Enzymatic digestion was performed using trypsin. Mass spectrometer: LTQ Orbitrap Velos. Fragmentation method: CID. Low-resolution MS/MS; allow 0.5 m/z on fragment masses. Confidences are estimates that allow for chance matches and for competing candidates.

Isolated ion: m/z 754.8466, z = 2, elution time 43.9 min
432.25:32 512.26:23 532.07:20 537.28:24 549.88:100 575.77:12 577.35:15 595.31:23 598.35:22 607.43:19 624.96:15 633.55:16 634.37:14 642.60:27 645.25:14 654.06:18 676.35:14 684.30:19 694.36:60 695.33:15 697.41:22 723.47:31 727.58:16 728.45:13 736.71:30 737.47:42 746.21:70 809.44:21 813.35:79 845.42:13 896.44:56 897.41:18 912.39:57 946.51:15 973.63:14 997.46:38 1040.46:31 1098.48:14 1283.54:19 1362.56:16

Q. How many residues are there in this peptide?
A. It contains 13 residues.

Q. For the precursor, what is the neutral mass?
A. Result 1507.679 Da; calc: (m/z − 1.00728) × 2.

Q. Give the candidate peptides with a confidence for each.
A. (-17.03)-QIADTTSDFDREK
Est. probability: 99%
Not ruled out: -

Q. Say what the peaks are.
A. y3 432.25, b5 512.26, y9^2+ 549.88, b6-H2O 595.31, y10-H2O^2+ 598.35, y10^2+ 607.43, y5-H2O 676.35, y5 694.36, y5 13C 695.33, precursor-H2O^2+ 746.21, y6 809.44, y7 896.44, y7 13C 897.41, y8 997.46, y9 1098.48, b12 1362.56

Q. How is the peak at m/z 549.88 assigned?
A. That's y9^2+ at m/z 549.88, in other words the last 9 residues (TTSDFDREK), charge 2+.

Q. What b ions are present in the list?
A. b5 and b12.

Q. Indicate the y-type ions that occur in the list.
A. y3, y5, y6, y7, y8, y9 and y10.